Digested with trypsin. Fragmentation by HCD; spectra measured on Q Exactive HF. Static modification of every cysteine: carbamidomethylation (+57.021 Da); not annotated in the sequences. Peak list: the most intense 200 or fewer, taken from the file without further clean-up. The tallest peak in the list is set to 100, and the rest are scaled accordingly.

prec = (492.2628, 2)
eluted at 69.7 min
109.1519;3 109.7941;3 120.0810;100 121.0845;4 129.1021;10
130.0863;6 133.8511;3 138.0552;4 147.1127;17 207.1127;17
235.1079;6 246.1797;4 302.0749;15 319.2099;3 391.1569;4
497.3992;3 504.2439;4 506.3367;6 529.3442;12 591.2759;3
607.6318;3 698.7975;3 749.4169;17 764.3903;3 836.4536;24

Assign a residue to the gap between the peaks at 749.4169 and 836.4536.
It works out to 87.0367, which fits serine (S) (residue mass 87.0320).

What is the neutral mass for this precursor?
(m/z − 1.00728) × 2 = 982.511 Da.

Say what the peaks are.
y1 = 147.1127; y2 = 246.1797; y4 = 506.3367; y6 = 749.4169; y7 = 836.4536; b2 = 235.1079; y1-H2O = 129.1021; y1-NH3 = 130.0863; a2 = 207.1127; int. NEFL = 504.2439; Imm-F = 120.0810; Imm-F+i = 121.0845

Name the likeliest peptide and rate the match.
FSNEFLVK
Assignment confidence: almost certain

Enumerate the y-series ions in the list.
y1, y2, y4, y6 and y7.

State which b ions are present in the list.
b2.